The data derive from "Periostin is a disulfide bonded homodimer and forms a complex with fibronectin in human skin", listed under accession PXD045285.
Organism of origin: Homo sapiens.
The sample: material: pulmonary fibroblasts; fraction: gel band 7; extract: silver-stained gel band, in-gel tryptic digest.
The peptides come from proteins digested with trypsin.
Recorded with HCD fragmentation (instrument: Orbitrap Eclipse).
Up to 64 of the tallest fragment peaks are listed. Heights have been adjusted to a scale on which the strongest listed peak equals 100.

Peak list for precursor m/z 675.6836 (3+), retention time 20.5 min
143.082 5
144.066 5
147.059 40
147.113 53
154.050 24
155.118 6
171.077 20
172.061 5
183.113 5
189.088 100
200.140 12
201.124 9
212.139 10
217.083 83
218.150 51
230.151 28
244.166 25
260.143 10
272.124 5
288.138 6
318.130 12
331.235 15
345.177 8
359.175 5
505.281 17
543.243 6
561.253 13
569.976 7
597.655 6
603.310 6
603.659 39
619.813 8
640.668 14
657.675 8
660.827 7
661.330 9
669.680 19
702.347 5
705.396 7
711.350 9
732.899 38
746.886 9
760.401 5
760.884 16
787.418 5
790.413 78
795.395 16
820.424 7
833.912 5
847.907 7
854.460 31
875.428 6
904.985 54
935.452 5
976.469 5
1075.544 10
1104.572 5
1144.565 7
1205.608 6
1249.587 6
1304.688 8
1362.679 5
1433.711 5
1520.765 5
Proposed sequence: SETKDLLFRDDTVC[Propionamide]LAK (prob. 90%)
Formula: C87H145N23O30S; Calculated monoisotopic mass: 2024.0248 Da; Share of listed intensity explained: 76%; Protein match: Serotransferrin (TF, P02787); Taxon: Homo sapiens; Stretches of unproven order: S1-E2, F8-R9
What each peak is:
- 147.113: y1
- 189.088: a2
- 200.140: y2-H2O
- 201.124: y2-NH3
- 212.139: int TK-H2O
- 217.083: b2
- 218.150: y2
- 230.151: int TK
- 260.143: int C[Propionamide]L-CO
- 272.124: b5-H2O++
- 288.138: int C[Propionamide]L
- 318.130: b3
- 331.235: y3
- 345.177: int TKD
- 359.175: int C[Propionamide]LA
- 505.281: y4
- 543.243: b5-H2O
- 561.253: b5
- 569.976: y14+++
- 603.310: b10++
- 603.659: y15+++
- 619.813: y10++
- 660.827: b11++
- 661.330: b11++ 13C
- 669.680: prec-H2O+++
- 702.347: b12-H2O++
- 705.396: y6
- 711.350: b12++
- 732.899: y12++
- 760.884: b13++
- 787.418: b7
- 790.413: y13++
- 820.424: y7
- 847.907: b14++
- 854.460: y14++
- 904.985: y15++
- 935.452: y8
- 1205.608: b10
- 1520.765: b13